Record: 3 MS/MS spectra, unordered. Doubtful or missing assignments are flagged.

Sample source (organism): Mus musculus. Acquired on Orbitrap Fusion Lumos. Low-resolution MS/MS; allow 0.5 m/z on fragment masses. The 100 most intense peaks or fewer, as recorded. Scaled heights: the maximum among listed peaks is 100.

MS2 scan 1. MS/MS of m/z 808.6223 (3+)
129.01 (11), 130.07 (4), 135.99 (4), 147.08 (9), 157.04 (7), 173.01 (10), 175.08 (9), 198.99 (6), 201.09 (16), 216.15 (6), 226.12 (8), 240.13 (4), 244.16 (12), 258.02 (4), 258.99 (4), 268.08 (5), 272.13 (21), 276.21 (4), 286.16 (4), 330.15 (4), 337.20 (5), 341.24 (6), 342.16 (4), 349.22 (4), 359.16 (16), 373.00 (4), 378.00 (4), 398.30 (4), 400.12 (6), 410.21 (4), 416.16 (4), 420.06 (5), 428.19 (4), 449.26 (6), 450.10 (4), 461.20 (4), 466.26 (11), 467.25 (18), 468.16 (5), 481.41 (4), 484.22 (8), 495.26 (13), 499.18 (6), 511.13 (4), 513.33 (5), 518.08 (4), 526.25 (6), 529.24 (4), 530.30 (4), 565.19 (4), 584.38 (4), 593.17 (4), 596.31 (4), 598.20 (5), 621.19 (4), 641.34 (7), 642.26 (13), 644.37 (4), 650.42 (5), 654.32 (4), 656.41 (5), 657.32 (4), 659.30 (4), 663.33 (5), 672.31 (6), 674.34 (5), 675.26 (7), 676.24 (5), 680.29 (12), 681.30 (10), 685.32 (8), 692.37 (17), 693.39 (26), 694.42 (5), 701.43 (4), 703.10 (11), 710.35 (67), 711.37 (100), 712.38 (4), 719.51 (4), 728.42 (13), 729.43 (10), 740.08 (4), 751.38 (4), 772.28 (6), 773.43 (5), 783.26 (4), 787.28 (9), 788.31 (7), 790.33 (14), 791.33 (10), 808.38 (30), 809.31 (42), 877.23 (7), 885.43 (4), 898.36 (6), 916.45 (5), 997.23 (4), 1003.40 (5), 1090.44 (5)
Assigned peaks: none made
Possible sequences: none found

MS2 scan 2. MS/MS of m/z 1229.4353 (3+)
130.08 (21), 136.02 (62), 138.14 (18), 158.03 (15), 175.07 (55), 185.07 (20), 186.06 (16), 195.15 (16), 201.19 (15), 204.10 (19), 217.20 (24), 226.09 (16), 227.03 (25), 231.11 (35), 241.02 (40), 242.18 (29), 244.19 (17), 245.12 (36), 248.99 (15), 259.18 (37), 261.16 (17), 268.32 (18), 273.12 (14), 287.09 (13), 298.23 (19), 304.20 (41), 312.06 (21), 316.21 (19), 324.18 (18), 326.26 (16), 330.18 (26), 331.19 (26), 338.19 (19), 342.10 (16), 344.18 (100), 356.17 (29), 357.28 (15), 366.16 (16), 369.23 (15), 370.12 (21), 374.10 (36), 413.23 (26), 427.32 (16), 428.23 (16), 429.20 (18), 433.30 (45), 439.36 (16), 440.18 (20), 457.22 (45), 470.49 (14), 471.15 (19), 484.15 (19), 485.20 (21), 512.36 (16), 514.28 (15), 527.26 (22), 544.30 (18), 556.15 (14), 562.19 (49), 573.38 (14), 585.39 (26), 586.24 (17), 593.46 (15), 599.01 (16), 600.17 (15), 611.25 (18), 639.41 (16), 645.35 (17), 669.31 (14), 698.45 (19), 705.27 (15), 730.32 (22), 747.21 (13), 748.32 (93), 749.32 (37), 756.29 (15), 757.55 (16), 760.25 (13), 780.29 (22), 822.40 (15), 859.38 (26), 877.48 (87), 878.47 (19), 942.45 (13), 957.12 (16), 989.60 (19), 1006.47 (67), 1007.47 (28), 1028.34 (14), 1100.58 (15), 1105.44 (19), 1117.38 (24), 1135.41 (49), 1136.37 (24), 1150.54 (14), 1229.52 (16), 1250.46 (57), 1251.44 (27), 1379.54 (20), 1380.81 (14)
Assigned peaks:
175.07  y1
304.20  y2
433.30  y3
217.20  y3^2
562.19  y4
748.32  y6
877.48  y7
1006.47  y8
1135.41  y9
1250.46  y10
1379.54  y11
231.11  b2
344.18  b3
457.22  b4
585.39  b5
698.45  b6
544.30  y4-H2O
730.32  y6-H2O
859.38  y7-H2O
316.21  a3
136.02  imm Y
749.32  y6 M+1
878.47  y7 M+1
1007.47  y8 M+1
1136.37  y9 M+1
1251.44  y10 M+1
Possible sequences:
1. DDLLQLYS[+79.9663]DSDDDDDEEDEEDEEEGEEEER (tentative, 60%)
2. DDLLQLYSDS[+79.9663]DDDDDEEDEEDEEEGEEEER (doubtful, 25%)
3. DDLLQLY[+79.9663]SDSDDDDDEEDEEDEEEGEEEER (doubtful, 15%)
Protein match: Huntingtin-associated protein 1 (Hap1, O35668)

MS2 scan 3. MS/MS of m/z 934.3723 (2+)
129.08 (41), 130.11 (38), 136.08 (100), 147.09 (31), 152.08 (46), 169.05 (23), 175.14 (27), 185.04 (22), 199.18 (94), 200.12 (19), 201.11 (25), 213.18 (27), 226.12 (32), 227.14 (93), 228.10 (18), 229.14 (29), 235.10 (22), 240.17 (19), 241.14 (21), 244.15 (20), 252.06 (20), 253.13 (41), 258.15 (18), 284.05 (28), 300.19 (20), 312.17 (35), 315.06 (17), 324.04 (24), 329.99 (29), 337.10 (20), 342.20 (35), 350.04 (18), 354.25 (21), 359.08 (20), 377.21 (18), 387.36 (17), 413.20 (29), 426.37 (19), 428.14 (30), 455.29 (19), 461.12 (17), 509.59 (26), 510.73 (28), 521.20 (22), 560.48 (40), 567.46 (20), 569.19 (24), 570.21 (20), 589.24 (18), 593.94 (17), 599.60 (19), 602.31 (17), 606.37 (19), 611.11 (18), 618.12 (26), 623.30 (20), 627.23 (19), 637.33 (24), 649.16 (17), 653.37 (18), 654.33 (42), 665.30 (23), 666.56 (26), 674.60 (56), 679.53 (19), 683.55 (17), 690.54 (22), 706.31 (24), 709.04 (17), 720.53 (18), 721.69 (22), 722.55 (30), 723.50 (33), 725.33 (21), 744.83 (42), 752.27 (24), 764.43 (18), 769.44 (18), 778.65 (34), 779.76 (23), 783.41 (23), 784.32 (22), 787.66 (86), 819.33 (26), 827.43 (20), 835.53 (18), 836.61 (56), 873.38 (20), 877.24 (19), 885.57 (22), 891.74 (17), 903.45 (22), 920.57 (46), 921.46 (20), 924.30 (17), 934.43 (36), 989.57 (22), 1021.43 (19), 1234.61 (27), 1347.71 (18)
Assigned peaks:
147.09  y1
227.14  b2
455.29  b4
654.33  b6
920.57  b8
129.08  y1-H2O
637.33  b6-NH3
903.45  b8-NH3
989.57  b9-H3PO4
199.18  a2
312.17  a3
885.57  prec-H3PO4^2
921.46  b8 M+1
Possible sequences:
1. ILLDAQHES[+79.9663]GRS[+79.9663]SS[+79.9663]K (leaning, 65%)
2. ILLDAQHES[+79.9663]GRSS[+79.9663]S[+79.9663]K (doubtful, 15%)
3. ILLDAQHES[+79.9663]GRS[+79.9663]S[+79.9663]SK (doubtful, 15%)
4. ILLDAQHESGRS[+79.9663]S[+79.9663]S[+79.9663]K (doubtful, 5%)
Protein match: BCL2/adenovirus E1B 19 kDa protein-interacting protein 3 (Bnip3, O55003)